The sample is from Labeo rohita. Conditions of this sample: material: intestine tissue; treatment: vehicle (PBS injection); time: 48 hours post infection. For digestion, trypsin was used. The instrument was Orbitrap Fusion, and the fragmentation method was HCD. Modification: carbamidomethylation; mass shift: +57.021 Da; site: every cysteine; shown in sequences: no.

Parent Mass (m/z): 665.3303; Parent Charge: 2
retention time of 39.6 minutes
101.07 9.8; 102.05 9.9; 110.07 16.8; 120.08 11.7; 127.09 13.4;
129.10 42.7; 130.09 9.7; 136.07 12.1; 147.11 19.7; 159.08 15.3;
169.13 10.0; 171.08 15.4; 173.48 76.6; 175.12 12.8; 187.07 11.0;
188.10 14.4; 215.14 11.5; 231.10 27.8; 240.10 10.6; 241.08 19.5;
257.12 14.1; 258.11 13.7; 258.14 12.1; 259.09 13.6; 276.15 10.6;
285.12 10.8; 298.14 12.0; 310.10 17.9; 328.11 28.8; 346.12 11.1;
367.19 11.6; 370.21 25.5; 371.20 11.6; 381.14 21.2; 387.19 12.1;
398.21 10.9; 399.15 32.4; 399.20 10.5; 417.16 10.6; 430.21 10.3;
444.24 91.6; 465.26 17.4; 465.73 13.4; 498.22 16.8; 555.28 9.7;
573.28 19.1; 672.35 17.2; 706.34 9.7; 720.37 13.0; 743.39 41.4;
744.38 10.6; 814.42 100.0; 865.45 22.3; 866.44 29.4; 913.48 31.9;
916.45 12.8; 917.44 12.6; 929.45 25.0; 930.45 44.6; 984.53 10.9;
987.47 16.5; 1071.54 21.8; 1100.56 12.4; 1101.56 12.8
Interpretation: EESAVAAVEPAEK
Posterior probability: 99%
Lower-ranked matches: none found
Theoretical neutral mass: 1328.6460 Da
Order taken from the database: P10-A11
Annotation: [(147.11, "y1"), (276.15, "y2"), (444.24, "y4"), (573.28, "y5"), (672.35, "y6"), (743.39, "y7"), (814.42, "y8"), (984.53, "y10"), (259.09, "b2"), (346.12, "b3"), (417.16, "b4"), (129.10, "y1-H2O"), (130.09, "y1-NH3"), (258.14, "y2-H2O"), (555.28, "y5-H2O"), (399.20, "y8-NH3++"), (241.08, "b2-H2O"), (328.11, "b3-H2O"), (399.15, "b4-H2O"), (498.22, "b5-H2O"), (102.05, "a1"), (231.10, "a2"), (159.08, "SA internal"), (298.14, "EPA internal")]